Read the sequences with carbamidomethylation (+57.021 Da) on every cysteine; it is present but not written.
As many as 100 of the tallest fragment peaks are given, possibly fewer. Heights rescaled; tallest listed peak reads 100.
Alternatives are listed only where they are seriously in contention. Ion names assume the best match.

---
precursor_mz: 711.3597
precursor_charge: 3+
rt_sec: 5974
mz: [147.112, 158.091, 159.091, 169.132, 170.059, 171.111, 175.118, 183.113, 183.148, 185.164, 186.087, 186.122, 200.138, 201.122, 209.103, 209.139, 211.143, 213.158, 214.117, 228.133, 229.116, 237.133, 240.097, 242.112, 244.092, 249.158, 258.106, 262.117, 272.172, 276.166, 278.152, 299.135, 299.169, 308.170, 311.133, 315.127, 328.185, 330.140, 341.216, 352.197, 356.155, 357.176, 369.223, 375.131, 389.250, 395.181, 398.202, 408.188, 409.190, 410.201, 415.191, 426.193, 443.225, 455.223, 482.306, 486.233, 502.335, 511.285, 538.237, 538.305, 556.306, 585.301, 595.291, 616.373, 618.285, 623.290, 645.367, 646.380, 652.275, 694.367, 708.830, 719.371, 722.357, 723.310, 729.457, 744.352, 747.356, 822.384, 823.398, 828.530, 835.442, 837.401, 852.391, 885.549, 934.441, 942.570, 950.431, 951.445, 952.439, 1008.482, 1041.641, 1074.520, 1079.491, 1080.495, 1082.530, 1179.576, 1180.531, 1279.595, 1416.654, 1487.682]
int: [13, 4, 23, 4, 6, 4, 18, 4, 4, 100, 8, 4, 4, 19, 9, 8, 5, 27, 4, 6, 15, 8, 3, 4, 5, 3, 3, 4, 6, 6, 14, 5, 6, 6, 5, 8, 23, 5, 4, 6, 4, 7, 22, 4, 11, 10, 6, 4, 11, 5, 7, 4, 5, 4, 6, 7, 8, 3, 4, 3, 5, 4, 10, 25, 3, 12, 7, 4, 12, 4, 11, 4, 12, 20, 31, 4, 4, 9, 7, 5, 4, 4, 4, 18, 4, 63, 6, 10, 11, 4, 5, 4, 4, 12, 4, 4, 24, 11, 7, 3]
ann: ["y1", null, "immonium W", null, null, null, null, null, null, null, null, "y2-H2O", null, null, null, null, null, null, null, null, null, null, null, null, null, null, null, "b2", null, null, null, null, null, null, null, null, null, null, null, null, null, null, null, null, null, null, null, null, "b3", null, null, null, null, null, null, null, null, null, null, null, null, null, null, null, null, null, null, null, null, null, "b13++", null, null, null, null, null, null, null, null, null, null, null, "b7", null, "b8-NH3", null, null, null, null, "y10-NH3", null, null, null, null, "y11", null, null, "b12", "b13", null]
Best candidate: FNFCALVVVGDGHGWVGIGK (confidence 90%)
Modifications: only the fixed ones
Precursor error: -4.7 ppm
Organism: Nitrospira moscoviensis
Residues the ladder does not order: F1-N2, C4-V7, G10-G12, G14-G19

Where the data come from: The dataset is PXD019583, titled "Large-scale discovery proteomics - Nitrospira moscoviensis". The sample analysed here came from Nitrospira moscoviensis. Recorded for this sample: run type: fraction series; strain: M-1; genome: NZ_CP011801.1; material: cells; medium: NOB mineral salts medium with nitrite; setting: membrane bioreactor, steady state; extract: soluble protein fraction, high pH reversed-phase fractionated; fraction: high pH fraction 8. Proteins were cut into peptides with trypsin. Spectrometer: Q Exactive.